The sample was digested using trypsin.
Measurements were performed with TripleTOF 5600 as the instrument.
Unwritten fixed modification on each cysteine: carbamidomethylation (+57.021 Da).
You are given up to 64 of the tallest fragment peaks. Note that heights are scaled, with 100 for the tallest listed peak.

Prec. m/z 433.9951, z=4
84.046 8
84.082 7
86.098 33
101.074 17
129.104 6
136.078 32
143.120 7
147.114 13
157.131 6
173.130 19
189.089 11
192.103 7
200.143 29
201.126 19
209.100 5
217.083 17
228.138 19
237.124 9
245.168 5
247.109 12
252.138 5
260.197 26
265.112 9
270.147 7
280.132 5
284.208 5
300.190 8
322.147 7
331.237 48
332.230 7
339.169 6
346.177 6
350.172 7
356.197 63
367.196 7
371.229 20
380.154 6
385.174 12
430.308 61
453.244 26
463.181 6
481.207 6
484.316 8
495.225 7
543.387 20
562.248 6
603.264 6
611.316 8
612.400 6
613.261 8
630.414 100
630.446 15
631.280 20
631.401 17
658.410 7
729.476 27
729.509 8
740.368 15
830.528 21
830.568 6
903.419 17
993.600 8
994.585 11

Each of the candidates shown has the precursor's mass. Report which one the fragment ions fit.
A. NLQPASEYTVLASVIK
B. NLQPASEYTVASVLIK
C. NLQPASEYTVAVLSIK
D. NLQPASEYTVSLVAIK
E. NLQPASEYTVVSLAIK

Answer: D (NLQPASEYTVSLVAIK). Counting the matched b and y ions gives 12 for A, 12 for B, 12 for C, 15 for D and 13 for E.

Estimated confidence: 0.99
Interpreted peaks:
147.114	y1
260.197	y2
331.237	y3
430.308	y4
543.387	y5
630.414	y6
729.476	y7
830.528	y8
993.600	y9
228.138	b2
356.197	b3
453.244	b4
611.316	b6
740.368	b7
903.419	b8
129.104	y1-H2O
612.400	y6-H2O
339.169	b3-NH3
200.143	a2
173.130	internal-TV-CO
189.089	internal-SE-CO
201.126	internal-TV
217.083	internal-SE
300.190	internal-VSL
371.229	internal-SLVA
385.174	internal-PASE
84.082	immonium K-NH3
86.098	immonium L/I
136.078	immonium Y